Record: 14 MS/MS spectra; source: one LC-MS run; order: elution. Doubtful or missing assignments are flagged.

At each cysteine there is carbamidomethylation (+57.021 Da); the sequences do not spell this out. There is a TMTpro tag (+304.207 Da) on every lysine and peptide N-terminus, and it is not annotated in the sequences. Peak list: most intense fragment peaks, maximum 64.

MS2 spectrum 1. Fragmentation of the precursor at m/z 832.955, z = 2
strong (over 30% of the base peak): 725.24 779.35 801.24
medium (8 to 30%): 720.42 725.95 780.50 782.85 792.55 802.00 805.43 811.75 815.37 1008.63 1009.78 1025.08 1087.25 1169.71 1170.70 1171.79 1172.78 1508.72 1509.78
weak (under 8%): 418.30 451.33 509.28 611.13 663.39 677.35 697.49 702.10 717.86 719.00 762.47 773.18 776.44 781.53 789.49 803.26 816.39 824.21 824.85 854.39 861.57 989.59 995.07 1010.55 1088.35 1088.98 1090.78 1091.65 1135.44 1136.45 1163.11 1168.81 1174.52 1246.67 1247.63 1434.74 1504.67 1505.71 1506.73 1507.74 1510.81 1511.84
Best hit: LFM(+15.99)EMNQK
Reliability: doubtful
Could also be: ITAWYAEHRGR at M+1 (doubtful); LFMEM(+15.99)NQK (doubtful)
Assignments (best match): 418.30 -> b1; 451.33 -> y1; 1247.63 -> y7

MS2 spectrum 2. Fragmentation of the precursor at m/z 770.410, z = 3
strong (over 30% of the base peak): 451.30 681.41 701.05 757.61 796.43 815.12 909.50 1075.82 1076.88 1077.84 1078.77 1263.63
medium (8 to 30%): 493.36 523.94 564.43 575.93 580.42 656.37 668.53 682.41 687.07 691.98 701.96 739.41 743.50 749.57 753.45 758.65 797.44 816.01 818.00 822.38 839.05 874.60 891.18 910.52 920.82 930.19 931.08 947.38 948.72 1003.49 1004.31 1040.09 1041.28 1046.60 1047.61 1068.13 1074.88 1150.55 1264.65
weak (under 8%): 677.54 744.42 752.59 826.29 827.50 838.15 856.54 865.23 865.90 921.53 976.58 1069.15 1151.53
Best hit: GMYPSYFLHLDTEK
Reliability: confident
Could also be: -
Assignments: 451.30 -> y1; 493.36 -> b2; 523.94 -> y6(2+); 575.93 -> b7(2+); 580.42 -> y2 or y7(2+); 656.37 -> b3; 681.41 -> y3; 682.41 -> y3 isotope; 691.98 -> b9-18(2+); 701.05 -> b9(2+); 753.45 -> b4; 757.61 -> b10(2+); 796.43 -> y4; 797.44 -> y4 isotope; 815.12 -> b11(2+); 822.38 -> b5-18; 856.54 -> b12-18(2+); 865.90 -> b12(2+); 909.50 -> y5; 910.52 -> y5 isotope; 930.19 -> b13(2+); 1003.49 -> b6; 1004.31 -> b6 isotope; 1046.60 -> y6; 1047.61 -> y6 isotope; 1150.55 -> b7; 1151.53 -> b7 isotope; 1263.63 -> b8; 1264.65 -> b8 isotope

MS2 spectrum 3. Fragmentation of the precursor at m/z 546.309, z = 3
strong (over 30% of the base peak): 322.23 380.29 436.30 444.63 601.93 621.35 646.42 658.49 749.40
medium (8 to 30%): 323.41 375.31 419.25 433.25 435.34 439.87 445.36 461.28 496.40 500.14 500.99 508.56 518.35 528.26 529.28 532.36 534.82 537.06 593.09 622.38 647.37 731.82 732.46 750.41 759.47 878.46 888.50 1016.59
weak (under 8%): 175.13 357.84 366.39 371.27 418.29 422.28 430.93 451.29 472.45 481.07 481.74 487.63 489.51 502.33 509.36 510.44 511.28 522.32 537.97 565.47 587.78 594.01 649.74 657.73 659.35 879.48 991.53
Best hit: NLNLEQWLFR
Reliability: confident
Could also be: -
Assignments: 175.13 -> y1; 322.23 -> y2; 375.31 -> y5(2+); 380.29 -> b4(2+); 418.29 -> y3-17; 419.25 -> b1; 435.34 -> y3; 439.87 -> y6(2+); 444.63 -> b5(2+); 496.40 -> y7(2+); 532.36 -> b2; 601.93 -> b7(2+); 621.35 -> y4; 622.38 -> y4 isotope; 646.42 -> b3; 647.37 -> b3 isotope; 658.49 -> b8(2+); 731.82 -> b9(2+); 749.40 -> y5; 750.41 -> y5 isotope; 759.47 -> b4; 878.46 -> y6; 879.48 -> y6 isotope; 888.50 -> b5; 991.53 -> y7; 1016.59 -> b6

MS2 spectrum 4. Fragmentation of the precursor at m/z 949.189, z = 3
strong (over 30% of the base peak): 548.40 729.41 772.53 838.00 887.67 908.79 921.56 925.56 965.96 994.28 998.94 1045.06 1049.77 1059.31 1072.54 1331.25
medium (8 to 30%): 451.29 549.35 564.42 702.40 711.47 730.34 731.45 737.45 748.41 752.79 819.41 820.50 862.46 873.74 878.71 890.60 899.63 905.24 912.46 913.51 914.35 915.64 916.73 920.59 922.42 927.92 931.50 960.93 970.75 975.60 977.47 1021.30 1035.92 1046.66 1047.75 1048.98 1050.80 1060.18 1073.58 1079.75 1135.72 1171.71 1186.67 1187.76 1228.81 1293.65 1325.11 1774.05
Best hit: LVTIMLANNETGIVM(+15.99)PVPEISQR
Reliability: fairly confident
Could also be: -
Assignments: 711.47 -> y6-18; 729.41 -> y6; 730.34 -> y6 isotope; 772.53 -> b12-18(2+); 838.00 -> b13(2+); 862.46 -> b5; 878.71 -> b14-18(2+); 887.67 -> b14(2+); 925.56 -> y8; 960.93 -> b15(2+); 975.60 -> b6; 1046.66 -> b7; 1059.31 -> b17(2+); 1072.54 -> y9; 1073.58 -> y9 isotope; 1171.71 -> y10; 1228.81 -> b20(2+); 1774.05 -> b14

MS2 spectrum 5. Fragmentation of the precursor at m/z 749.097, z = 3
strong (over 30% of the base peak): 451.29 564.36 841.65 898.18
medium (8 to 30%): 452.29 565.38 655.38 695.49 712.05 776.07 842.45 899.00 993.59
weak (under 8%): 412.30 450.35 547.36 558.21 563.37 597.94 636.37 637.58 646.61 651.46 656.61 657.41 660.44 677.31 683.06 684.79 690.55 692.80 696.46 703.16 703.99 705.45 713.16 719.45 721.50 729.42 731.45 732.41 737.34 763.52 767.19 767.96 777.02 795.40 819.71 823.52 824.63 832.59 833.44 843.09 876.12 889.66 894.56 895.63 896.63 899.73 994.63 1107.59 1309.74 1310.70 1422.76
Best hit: LELSFVNSDLQMLK
Reliability: confident
Could also be: -
Assignments: 412.30 -> y4(2+); 451.29 -> y1; 452.29 -> y1 isotope; 564.36 -> y2; 565.38 -> y2 isotope; 597.94 -> b8(2+); 655.38 -> b9(2+); 660.44 -> b3; 695.49 -> y3; 696.46 -> y3 isotope; 712.05 -> b10(2+); 719.45 -> a4; 729.42 -> b4-18; 776.07 -> b11(2+); 823.52 -> y4; 824.63 -> y4 isotope; 841.65 -> b12(2+); 894.56 -> b5; 895.63 -> b5 isotope; 898.18 -> b13(2+); 993.59 -> b6; 994.63 -> b6 isotope; 1107.59 -> b7; 1309.74 -> b9; 1310.70 -> b9 isotope; 1422.76 -> b10

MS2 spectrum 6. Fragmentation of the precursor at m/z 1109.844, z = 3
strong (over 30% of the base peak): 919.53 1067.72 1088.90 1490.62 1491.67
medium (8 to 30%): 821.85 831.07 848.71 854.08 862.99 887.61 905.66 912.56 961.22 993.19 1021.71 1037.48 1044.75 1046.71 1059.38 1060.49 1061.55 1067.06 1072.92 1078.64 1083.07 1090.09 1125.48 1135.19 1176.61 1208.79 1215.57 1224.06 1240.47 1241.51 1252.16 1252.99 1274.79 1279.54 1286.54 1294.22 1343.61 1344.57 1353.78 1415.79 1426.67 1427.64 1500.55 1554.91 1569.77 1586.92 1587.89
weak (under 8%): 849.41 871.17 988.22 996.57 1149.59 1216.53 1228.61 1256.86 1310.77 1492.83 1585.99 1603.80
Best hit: EGSGGGGGM(+15.99)DDIFSHIFGGGLFGFM(+15.99)GNQSR
Reliability: fairly confident
Could also be: -
Assignments: 854.08 -> b15-18(2+); 862.99 -> b15(2+); 871.17 -> y16(2+); 912.56 -> y8; 919.53 -> b16(2+); 988.22 -> y18(2+); 993.19 -> b17(2+); 1021.71 -> b18(2+); 1044.75 -> y19(2+); 1059.38 -> y9; 1060.49 -> y9 isotope; 1078.64 -> b20(2+); 1125.48 -> b10; 1135.19 -> b21(2+); 1208.79 -> b22(2+); 1240.47 -> b11; 1241.51 -> b11 isotope; 1286.54 -> y12; 1310.77 -> b24(2+); 1343.61 -> y13; 1344.57 -> y13 isotope; 1490.62 -> y14; 1491.67 -> y14 isotope; 1500.55 -> b13; 1603.80 -> y15

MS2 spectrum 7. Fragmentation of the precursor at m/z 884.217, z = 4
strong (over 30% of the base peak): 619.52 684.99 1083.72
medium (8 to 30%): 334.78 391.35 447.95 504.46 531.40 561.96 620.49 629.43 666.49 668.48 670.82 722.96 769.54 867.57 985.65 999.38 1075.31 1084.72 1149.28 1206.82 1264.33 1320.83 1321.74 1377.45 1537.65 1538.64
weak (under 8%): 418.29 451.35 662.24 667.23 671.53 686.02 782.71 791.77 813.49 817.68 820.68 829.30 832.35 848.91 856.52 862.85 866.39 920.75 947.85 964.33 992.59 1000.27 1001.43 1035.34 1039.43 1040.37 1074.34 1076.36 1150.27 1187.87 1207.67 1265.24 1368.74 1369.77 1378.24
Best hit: LLHLLLDDMPVKPYSDGEGGIEDENR
Reliability: confident
Could also be: -
Assignments: 334.78 -> b3(2+); 391.35 -> b4(2+); 447.95 -> b5(2+); 504.46 -> b6(2+); 531.40 -> b2; 561.96 -> b7(2+); 619.52 -> b8(2+); 662.24 -> y5; 668.48 -> b3; 684.99 -> b9(2+); 722.96 -> y17(3+); 769.54 -> y14(2+); 832.35 -> y7; 985.65 -> y15(2+); 999.38 -> b12(2+); 1035.34 -> y16(2+); 1075.31 -> y10 or y17-17(2+); 1083.72 -> y17(2+); 1149.28 -> y18(2+); 1206.82 -> y19(2+); 1264.33 -> y20(2+); 1320.83 -> y21(2+); 1368.74 -> b9; 1369.77 -> b9 isotope; 1377.45 -> y22(2+); 1537.65 -> y14; 1538.64 -> y14 isotope

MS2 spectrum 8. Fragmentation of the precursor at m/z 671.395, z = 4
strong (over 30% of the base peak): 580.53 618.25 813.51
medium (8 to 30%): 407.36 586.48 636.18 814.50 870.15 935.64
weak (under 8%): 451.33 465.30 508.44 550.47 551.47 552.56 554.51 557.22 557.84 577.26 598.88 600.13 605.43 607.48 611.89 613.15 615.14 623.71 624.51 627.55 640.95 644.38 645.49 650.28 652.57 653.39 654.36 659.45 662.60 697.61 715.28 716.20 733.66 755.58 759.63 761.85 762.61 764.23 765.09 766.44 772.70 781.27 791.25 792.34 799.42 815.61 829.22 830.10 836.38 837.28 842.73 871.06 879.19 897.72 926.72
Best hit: EKLDSVIEFSIPDSLLIR
Reliability: fairly confident
Could also be: -
Assignments: 407.36 -> y7(2+); 580.53 -> y10(2+); 813.51 -> y7; 814.50 -> y7 isotope; 870.15 -> b10-18(2+); 935.64 -> b11(2+)

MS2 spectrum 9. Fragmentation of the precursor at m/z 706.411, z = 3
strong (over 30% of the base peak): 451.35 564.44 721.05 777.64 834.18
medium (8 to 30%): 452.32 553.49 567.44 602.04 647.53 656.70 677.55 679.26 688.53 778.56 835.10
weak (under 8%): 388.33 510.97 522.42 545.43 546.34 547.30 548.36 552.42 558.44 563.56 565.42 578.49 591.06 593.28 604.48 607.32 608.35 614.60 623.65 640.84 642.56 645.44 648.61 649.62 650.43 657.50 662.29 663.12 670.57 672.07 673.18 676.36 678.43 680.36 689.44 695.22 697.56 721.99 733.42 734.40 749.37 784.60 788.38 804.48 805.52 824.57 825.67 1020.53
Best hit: SLDESALCIFILK
Reliability: confident
Could also be: -
Assignments: 451.35 -> y1; 452.32 -> y1 isotope; 564.44 -> y2; 565.42 -> y2 isotope; 647.53 -> b9(2+); 677.55 -> y3; 721.05 -> b10(2+); 777.64 -> b11(2+); 824.57 -> y4; 825.67 -> y4 isotope; 834.18 -> b12(2+); 1020.53 -> b7

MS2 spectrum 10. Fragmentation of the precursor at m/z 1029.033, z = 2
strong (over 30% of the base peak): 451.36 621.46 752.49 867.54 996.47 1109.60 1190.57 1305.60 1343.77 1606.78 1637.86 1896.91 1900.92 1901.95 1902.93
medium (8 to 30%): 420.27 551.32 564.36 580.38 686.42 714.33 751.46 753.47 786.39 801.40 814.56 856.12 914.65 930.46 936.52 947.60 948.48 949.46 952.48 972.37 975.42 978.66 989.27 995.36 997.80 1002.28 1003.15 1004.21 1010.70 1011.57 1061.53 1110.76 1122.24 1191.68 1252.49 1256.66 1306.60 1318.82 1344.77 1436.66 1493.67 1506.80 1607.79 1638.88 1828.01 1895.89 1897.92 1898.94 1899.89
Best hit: DMYSFLEDMGLK
Reliability: confident
Could also be: -
Assignments: 420.27 -> b1; 451.36 -> y1; 551.32 -> b2; 564.36 -> y2; 621.46 -> y3; 686.42 -> a3; 714.33 -> b3; 752.49 -> y4; 753.47 -> y4 isotope; 801.40 -> b4; 867.54 -> y5; 930.46 -> b5-18; 948.48 -> b5; 949.46 -> b5 isotope; 996.47 -> y6; 1061.53 -> b6; 1109.60 -> y7; 1110.76 -> y7 isotope; 1190.57 -> b7; 1191.68 -> b7 isotope; 1256.66 -> y8; 1305.60 -> b8; 1306.60 -> b8 isotope; 1343.77 -> y9; 1344.77 -> y9 isotope; 1436.66 -> b9; 1493.67 -> b10; 1506.80 -> y10; 1606.78 -> b11; 1607.79 -> b11 isotope; 1637.86 -> y11; 1638.88 -> y11 isotope

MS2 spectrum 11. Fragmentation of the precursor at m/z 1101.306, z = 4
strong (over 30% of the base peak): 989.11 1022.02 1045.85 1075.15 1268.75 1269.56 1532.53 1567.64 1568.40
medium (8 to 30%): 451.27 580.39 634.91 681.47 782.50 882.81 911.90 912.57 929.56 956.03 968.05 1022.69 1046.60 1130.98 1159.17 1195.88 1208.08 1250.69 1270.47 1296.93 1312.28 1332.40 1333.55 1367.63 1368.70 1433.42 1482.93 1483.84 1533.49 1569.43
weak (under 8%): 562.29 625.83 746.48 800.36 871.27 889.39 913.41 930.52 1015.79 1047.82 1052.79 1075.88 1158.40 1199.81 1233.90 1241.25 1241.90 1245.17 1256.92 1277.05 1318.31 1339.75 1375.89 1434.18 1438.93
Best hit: DSYGASSPWCDYQLRPNFTIAMVVAPELFTTEK
Reliability: fairly confident
Could also be: -
Assignments: 451.27 -> y1; 562.29 -> y2-18; 580.39 -> y2; 634.91 -> y8(2+); 681.47 -> y3; 782.50 -> y4; 912.57 -> y5-17; 913.41 -> y5-17 isotope; 929.56 -> y5; 930.52 -> y5 isotope; 968.05 -> b14(2+); 1245.17 -> y30(3+); 1250.69 -> y8-18; 1268.75 -> y8; 1332.40 -> b20(2+); 1339.75 -> y9; 1367.63 -> b21(2+); 1433.42 -> b22(2+); 1438.93 -> y10; 1482.93 -> b23(2+); 1532.53 -> b24(2+); 1567.64 -> b25(2+)

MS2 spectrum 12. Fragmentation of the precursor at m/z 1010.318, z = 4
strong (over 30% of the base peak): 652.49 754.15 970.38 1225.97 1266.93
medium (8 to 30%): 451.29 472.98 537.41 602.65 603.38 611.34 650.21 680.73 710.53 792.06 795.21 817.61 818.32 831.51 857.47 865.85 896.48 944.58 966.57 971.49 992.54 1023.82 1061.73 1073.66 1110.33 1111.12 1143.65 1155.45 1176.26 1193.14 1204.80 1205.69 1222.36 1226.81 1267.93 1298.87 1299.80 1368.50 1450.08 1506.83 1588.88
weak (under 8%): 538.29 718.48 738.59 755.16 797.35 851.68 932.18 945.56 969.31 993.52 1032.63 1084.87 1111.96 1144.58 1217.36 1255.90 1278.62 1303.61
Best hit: TQAILLEMVGDLPDADIKPPENVLFVCK
Reliability: fairly confident
Could also be: -
Assignments: 451.29 -> y1; 472.98 -> b6(2+); 611.34 -> y2; 652.49 -> b9(2+); 710.53 -> y3; 718.48 -> b4; 738.59 -> b11(2+); 754.15 -> y10(2+); 817.61 -> y16(3+); 831.51 -> b5; 857.47 -> y4; 944.58 -> b6; 945.56 -> b6 isotope; 970.38 -> y5; 971.49 -> y5 isotope; 1073.66 -> b7; 1204.80 -> b8; 1205.69 -> b8 isotope; 1225.97 -> y16(2+); 1266.93 -> b18(2+); 1303.61 -> b9; 1368.50 -> y19(2+); 1506.83 -> y10; 1588.88 -> b12

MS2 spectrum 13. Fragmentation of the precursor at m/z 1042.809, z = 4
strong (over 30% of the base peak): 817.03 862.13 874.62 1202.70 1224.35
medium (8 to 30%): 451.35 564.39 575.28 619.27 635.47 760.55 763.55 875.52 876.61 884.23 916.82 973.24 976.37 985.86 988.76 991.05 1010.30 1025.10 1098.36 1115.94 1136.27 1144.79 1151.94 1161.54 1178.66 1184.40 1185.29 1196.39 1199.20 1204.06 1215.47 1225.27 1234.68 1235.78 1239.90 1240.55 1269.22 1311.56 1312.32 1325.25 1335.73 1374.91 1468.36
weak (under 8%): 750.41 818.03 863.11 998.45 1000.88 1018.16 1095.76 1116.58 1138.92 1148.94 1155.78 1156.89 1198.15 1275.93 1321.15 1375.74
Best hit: TGTESSRPNTALLDPSSPEFSAVVSVGDWLQAIK
Reliability: confident
Could also be: -
Assignments: 451.35 -> y1; 564.39 -> y2 or b3; 635.47 -> y3; 760.55 -> b12(2+) or y11(2+); 763.55 -> y4; 817.03 -> b13(2+); 874.62 -> b14(2+); 876.61 -> y5; 1010.30 -> b17(2+); 1234.68 -> b9 or y8; 1275.93 -> b22(2+); 1325.25 -> y22(2+) or b23(2+); 1335.73 -> b10; 1374.91 -> b24(2+)

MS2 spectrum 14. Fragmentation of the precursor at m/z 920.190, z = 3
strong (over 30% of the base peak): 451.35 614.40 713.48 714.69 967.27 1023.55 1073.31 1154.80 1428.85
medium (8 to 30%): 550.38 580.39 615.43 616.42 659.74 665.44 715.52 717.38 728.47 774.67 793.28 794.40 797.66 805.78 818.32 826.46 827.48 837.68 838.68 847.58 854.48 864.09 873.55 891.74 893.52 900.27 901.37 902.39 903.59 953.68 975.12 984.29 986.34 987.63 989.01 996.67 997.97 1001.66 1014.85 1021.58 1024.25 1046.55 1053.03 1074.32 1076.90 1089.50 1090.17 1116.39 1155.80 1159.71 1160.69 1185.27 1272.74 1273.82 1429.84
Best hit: DLEGVDIILGVCSSGLLVYK
Reliability: confident
Could also be: -
Assignments: 451.35 -> y1; 614.40 -> y2; 615.43 -> y2 isotope; 665.44 -> b10(2+); 713.48 -> y3; 826.46 -> y4; 827.48 -> y4 isotope; 967.27 -> b16(2+); 996.67 -> y6; 1023.55 -> b17(2+); 1046.55 -> b7; 1073.31 -> b18(2+); 1154.80 -> b19(2+); 1159.71 -> b8; 1272.74 -> b9; 1273.82 -> b9 isotope; 1428.85 -> b11

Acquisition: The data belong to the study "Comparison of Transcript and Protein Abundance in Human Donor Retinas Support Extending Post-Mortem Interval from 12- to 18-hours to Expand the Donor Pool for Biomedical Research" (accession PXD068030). Sampled organism(s): Homo sapiens. Proteolysis: trypsin. Precursors were fragmented using CID; instrument: Orbitrap Eclipse. Fragment tolerance: 0.5 m/z.